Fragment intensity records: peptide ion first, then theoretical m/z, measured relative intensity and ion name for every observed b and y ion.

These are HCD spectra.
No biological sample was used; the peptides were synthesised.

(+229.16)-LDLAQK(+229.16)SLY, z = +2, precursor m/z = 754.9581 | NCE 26
picco 343.254: 17.0 (b1), picco 458.281: 46.0 (b2), picco 564.363: 29.0 (b6²⁺), picco 571.365: 14.0 (b3),
picco 607.879: 25.0 (b7²⁺), picco 642.402: 10.0 (b4), picco 664.421: 100.0 (b8²⁺), picco 739.455: 13.0 (y4),
picco 770.461: 12.0 (b5), picco 867.514: 9.0 (y5), picco 938.551: 19.0 (y6), picco 1051.635: 52.0 (y7),
picco 1166.662: 25.0 (y8)

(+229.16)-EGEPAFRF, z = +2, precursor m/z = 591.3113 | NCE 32
picco 166.086: 9.0 (y1), picco 322.187: 5.0 (y2), picco 359.213: 17.0 (b1), picco 416.234: 8.0 (b2),
picco 469.256: 3.0 (y3), picco 508.772: 45.0 (b7²⁺), picco 545.277: 100.0 (b3), picco 637.346: 79.0 (y5),
picco 642.330: 5.0 (b4), picco 713.367: 73.0 (b5), picco 766.388: 3.0 (y6), picco 823.410: 35.0 (y7),
picco 860.435: 27.0 (b6)

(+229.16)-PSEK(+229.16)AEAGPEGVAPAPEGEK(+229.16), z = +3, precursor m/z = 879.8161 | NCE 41
picco 376.276: 51.0 (y1), picco 394.721: 30.0 (y5²⁺), picco 414.255: 6.0 (b2), picco 430.240: 2.0 (y6²⁺),
picco 450.781: 7.0 (b4²⁺), picco 478.766: 1.0 (y7²⁺), picco 486.300: 9.0 (b5²⁺), picco 505.318: 11.0 (y2),
picco 543.298: 12.0 (b3), picco 550.821: 43.0 (b6²⁺), picco 562.340: 70.0 (y3), picco 586.340: 27.0 (b7²⁺),
picco 614.851: 47.0 (b8²⁺), picco 663.377: 7.0 (b9²⁺), picco 691.382: 24.0 (y4), picco 727.898: 41.0 (b10²⁺),
picco 756.409: 93.0 (b11²⁺), picco 788.435: 100.0 (y5), picco 805.943: 25.0 (b12²⁺), picco 841.462: 14.0 (b13²⁺),
picco 859.472: 18.0 (y6), picco 900.555: 9.0 (b4), picco 956.525: 41.0 (y7), picco 971.593: 6.0 (b5),
picco 1027.562: 12.0 (y8), picco 1100.635: 14.0 (b6), picco 1126.631: 1.0 (y9), picco 1171.672: 7.0 (b7),
picco 1183.652: 3.0 (y10), picco 1228.694: 8.0 (b8), picco 1454.789: 3.0 (b10), picco 1511.811: 3.0 (b11)

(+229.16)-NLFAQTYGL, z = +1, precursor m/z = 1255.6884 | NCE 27
picco 189.123: 2.0 (y2), picco 344.213: 16.0 (b1), picco 457.297: 45.0 (b2), picco 604.366: 72.0 (b3),
picco 675.403: 71.0 (b4), picco 803.461: 100.0 (b5), picco 904.509: 82.0 (b6), picco 1067.572: 74.0 (b7),
picco 1124.594: 34.0 (b8)

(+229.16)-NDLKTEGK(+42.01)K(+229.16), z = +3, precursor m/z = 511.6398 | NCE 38
picco 273.694: 6.0 (y2²⁺), picco 302.205: 5.0 (y3²⁺), picco 350.713: 5.0 (b4²⁺), picco 376.276: 77.0 (y1),
picco 417.250: 1.0 (y5²⁺), picco 465.758: 1.0 (b6²⁺), picco 546.381: 19.0 (y2), picco 603.403: 100.0 (y3),
picco 700.419: 9.0 (b4), picco 732.445: 18.0 (y4), picco 801.467: 2.0 (b5), picco 833.493: 20.0 (y5),
picco 930.509: 2.0 (b6), picco 987.531: 1.0 (b7)

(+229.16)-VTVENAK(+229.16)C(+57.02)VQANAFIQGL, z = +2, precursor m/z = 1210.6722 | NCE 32
picco 317.182: 7.0 (y3), picco 329.239: 14.0 (b1), picco 430.286: 9.0 (b2), picco 529.355: 5.0 (b3),
picco 658.397: 9.0 (b4), picco 730.421: 11.0 (b9²⁺), picco 772.440: 9.0 (b5), picco 794.450: 27.0 (b10²⁺),
picco 829.969: 20.0 (b11²⁺), picco 843.477: 5.0 (b6), picco 886.990: 48.0 (b12²⁺), picco 922.509: 81.0 (b13²⁺),
picco 961.510: 2.0 (y9), picco 996.033: 100.0 (y16²⁺), picco 1052.585: 53.0 (b15²⁺), picco 1116.614: 36.0 (b16²⁺),
picco 1145.125: 8.0 (b17²⁺), picco 1200.735: 4.0 (b7), picco 1360.766: 3.0 (b8), picco 1459.834: 3.0 (b9),
picco 1587.893: 3.0 (b10)

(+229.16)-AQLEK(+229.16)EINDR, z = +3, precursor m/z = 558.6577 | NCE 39
picco 175.119: 100.0 (y1), picco 290.146: 9.0 (y2), picco 301.207: 15.0 (b1), picco 404.189: 4.0 (y3),
picco 429.266: 19.0 (b2), picco 502.290: 15.0 (y6²⁺), picco 514.829: 20.0 (b5²⁺), picco 517.273: 15.0 (y4),
picco 542.350: 10.0 (b3), picco 566.812: 6.0 (y7²⁺), picco 579.350: 50.0 (b6²⁺), picco 623.354: 7.0 (y8²⁺),
picco 635.892: 13.0 (b7²⁺), picco 646.315: 3.0 (y5), picco 671.393: 10.0 (b4), picco 687.383: 10.0 (y9²⁺),
picco 692.914: 13.0 (b8²⁺), picco 750.427: 56.0 (b9²⁺), picco 1003.573: 2.0 (y6)

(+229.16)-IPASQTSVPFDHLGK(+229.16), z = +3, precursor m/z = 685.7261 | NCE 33
picco 342.224: 26.1 (y4²⁺), picco 343.254: 53.3 (b1), picco 376.276: 20.7 (y1), picco 399.737: 9.8 (y5²⁺),
picco 433.297: 100.0 (y2), picco 473.271: 3.3 (y6²⁺), picco 511.344: 18.5 (b3), picco 521.798: 77.2 (y7²⁺),
picco 546.381: 56.5 (y3), picco 598.376: 17.4 (b4), picco 665.372: 3.3 (y10²⁺), picco 683.440: 32.6 (y4),
picco 726.435: 19.6 (b5), picco 755.399: 13.0 (b12²⁺), picco 798.467: 16.3 (y5), picco 827.482: 13.0 (b6),
picco 856.962: 17.4 (y14²⁺), picco 914.514: 37.0 (b7), picco 945.536: 10.9 (y6), picco 1013.583: 40.2 (b8),
picco 1042.588: 82.6 (y7), picco 1372.731: 12.0 (b11)

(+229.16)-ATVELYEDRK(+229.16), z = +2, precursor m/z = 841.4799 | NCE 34
picco 301.207: 53.0 (b1), picco 376.276: 45.0 (y1), picco 402.255: 38.0 (b2), picco 501.323: 27.0 (b3),
picco 526.801: 11.0 (y6²⁺), picco 532.377: 100.0 (y2), picco 630.366: 72.0 (b4), picco 647.404: 27.0 (y3),
picco 653.846: 7.0 (b9²⁺), picco 743.450: 39.0 (b5), picco 906.513: 8.0 (b6), picco 1035.556: 29.0 (b7),
picco 1052.594: 27.0 (y6), picco 1150.583: 60.0 (b8), picco 1181.636: 28.0 (y7), picco 1280.705: 26.0 (y8),
picco 1381.752: 35.0 (y9)

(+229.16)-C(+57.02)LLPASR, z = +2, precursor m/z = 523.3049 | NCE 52
picco 175.119: 47.0 (y1), picco 262.151: 6.0 (y2), picco 333.188: 2.0 (y3), picco 390.201: 100.0 (b1),
picco 430.241: 22.0 (y4), picco 503.285: 53.0 (b2), picco 543.325: 4.0 (y5), picco 616.369: 20.0 (b3),
picco 656.409: 3.0 (y6)

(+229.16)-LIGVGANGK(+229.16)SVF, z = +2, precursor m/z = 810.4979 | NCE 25
picco 343.254: 42.0 (b1), picco 456.338: 46.0 (b2), picco 513.360: 14.0 (b3), picco 612.428: 30.0 (b4),
picco 634.908: 25.0 (b9²⁺), picco 639.374: 5.0 (y11²⁺), picco 669.450: 6.0 (b5), picco 678.424: 22.0 (b10²⁺),
picco 709.445: 2.0 (y4), picco 727.958: 100.0 (b11²⁺), picco 740.487: 7.0 (b6), picco 766.466: 8.0 (y5),
picco 854.530: 4.0 (b7), picco 880.509: 6.0 (y6), picco 951.546: 4.0 (y7), picco 1008.568: 20.0 (y8),
picco 1107.636: 5.0 (y9), picco 1164.657: 22.0 (y10), picco 1277.741: 15.0 (y11)

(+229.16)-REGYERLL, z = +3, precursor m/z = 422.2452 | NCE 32
picco 132.102: 34.7 (y1), picco 193.639: 34.7 (b1²⁺), picco 245.186: 14.3 (y2), picco 258.161: 26.5 (b2²⁺),
picco 286.671: 18.4 (b3²⁺), picco 368.203: 26.5 (b4²⁺), picco 401.287: 38.8 (y3), picco 432.724: 57.1 (b5²⁺),
picco 530.330: 100.0 (y4), picco 693.393: 28.6 (y5), picco 750.414: 34.7 (y6), picco 879.457: 12.2 (y7)